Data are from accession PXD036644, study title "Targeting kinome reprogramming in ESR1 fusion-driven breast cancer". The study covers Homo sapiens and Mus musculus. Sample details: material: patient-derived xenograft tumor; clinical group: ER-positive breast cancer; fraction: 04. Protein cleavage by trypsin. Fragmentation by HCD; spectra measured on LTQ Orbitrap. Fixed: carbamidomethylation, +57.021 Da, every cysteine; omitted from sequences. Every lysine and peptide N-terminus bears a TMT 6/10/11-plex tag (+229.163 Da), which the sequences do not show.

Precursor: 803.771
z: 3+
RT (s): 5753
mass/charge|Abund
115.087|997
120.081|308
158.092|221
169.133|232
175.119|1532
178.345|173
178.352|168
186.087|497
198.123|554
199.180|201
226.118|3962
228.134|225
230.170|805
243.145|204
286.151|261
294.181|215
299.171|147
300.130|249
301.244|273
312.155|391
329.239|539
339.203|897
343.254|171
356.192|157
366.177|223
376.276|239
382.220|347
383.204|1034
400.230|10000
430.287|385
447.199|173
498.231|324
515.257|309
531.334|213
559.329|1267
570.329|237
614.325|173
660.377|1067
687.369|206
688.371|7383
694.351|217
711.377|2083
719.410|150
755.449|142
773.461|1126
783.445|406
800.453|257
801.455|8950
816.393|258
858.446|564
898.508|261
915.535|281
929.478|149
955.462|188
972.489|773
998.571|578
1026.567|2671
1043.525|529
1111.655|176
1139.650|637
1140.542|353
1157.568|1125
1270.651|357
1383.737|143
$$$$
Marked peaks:
mz,ion
175.119,y1
400.230,y3
515.257,y4
614.325,y5
711.377,y6
356.192,y6²⁺
858.446,y7
972.489,y8
1043.525,y9
1157.568,y10
1270.651,y11
1383.737,y12
329.239,b1
430.287,b2
559.329,b3
688.371,b4
801.455,b5
898.508,b6
1026.567,b7
1139.650,b8
158.092,y1-NH3
286.151,y2-NH3
382.220,y3-H2O
383.204,y3-NH3
498.231,y4-NH3
694.351,y6-NH3
955.462,y8-NH3
1140.542,y10-NH3
783.445,b5-H2O
301.244,a1
531.334,a3
660.377,a4
773.461,a5
998.571,a7
1111.655,a8
186.087,internal-NA
198.123,internal-PQ-CO
226.118,internal-PQ
228.134,internal-IN
299.171,internal-INA
300.130,internal-NAN
312.155,internal-PVD
339.203,internal-LPQ
447.199,internal-NANF
120.081,imm. F
230.170,whole tag
Interpretation: VTEELPQLINANFPVDPQR
How sure: 0.99
Modifications: only the fixed ones; Calculated mass: 2408.2903 Da; Intensity explained: 92%; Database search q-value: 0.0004; Measured neutral mass: 2408.291 Da; Stretches of unproven order: P17-Q18